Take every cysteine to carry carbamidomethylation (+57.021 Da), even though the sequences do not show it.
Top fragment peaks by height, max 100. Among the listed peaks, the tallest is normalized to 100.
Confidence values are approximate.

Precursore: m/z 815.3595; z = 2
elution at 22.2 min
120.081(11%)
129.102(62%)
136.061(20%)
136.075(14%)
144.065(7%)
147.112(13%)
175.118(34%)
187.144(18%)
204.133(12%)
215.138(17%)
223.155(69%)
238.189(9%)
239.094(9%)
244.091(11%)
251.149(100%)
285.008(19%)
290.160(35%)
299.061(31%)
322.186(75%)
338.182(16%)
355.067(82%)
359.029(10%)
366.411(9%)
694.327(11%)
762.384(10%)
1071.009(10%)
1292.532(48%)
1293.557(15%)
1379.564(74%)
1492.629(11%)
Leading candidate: HLSPEQEDEQDFR
Assignment confidence: 0.99
Elemental formula: C68H100N20O27
Calculated monoisotopic mass: 1628.7067 Da
Precursor mass error: -1.4 ppm
Bond coverage: 4 of 12
Protein: Uncharacterized protein (PHATRDRAFT_26635, B7FV45)
Position in protein: 224-236
Organism: Phaeodactylum tricornutum
Residues whose order the peaks leave open: H1-L2, P4-D11
Peaks accounted for:
175.12  y1
322.19  y2
1292.53  y10
1379.56  y11
251.15  b2
338.18  b3
223.16  a2
244.09  int(QD)
120.08  Imm-F

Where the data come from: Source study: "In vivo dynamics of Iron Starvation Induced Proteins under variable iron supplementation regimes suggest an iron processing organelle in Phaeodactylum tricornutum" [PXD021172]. Taxonomy: Phaeodactylum tricornutum. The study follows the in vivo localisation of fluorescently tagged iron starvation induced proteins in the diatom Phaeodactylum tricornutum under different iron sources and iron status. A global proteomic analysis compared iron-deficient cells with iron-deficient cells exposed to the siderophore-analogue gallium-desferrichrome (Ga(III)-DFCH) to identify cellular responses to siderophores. Conditions of this sample: material: cells. The proteins underwent trypsin digestion. Source instrument: Q Exactive Plus.